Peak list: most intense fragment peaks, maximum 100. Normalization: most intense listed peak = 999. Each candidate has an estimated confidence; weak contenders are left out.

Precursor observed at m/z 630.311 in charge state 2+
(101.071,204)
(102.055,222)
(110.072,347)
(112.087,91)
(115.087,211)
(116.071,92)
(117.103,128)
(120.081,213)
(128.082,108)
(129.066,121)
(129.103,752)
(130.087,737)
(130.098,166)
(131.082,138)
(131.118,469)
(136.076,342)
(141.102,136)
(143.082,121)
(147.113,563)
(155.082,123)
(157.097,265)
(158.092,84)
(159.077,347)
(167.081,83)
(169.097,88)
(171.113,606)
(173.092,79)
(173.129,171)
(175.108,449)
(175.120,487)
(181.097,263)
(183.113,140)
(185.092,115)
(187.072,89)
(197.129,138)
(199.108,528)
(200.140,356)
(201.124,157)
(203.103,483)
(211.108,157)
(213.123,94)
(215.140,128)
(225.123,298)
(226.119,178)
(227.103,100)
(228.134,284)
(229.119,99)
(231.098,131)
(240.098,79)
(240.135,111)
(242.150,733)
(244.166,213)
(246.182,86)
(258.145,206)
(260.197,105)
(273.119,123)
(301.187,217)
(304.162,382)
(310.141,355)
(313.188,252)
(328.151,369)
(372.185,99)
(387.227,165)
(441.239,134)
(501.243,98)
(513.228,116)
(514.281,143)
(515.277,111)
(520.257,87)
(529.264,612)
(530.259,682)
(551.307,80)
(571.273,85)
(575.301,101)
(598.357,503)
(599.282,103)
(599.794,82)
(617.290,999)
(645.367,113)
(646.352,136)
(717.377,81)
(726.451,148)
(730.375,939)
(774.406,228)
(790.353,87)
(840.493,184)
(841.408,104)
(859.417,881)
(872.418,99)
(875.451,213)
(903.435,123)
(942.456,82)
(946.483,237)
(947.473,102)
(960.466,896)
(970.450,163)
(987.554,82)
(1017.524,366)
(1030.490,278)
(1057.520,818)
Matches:
#1 TTPTELSPEER - 99%
Elemental formula: C52H86N14O22
Intensity explained: 34%
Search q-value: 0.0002
Protein match: Caper, isoform A (Caper, Q9VM49)
Residues: 224-234
Residues whose order the peaks leave open: E5-L6, P8-E9
Ions assigned: imm(E) = 102.055, imm(R-NH3) = 112.087, y1-NH3 = 158.092, a2 = 175.108, y1 = 175.120, b2-H2O = 185.092, b2 = 203.103, y2 = 304.162, int. PTE-H2O = 310.141, int. PTE = 328.151, int. PTEL = 441.239, y4-NH3 = 513.228, y9-H2O²⁺ = 520.257, y9²⁺ = 529.264, y4 = 530.259, y10-NH3²⁺ = 571.273, y5-H2O = 599.282, y5 = 617.290, y7-H2O = 841.408, y7 = 859.417, y8-H2O = 942.456, y8 = 960.466, y9 = 1057.520

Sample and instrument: The sample was obtained from Drosophila melanogaster. Protease used: trypsin. Acquisition details: instrument Q Exactive, fragmentation HCD.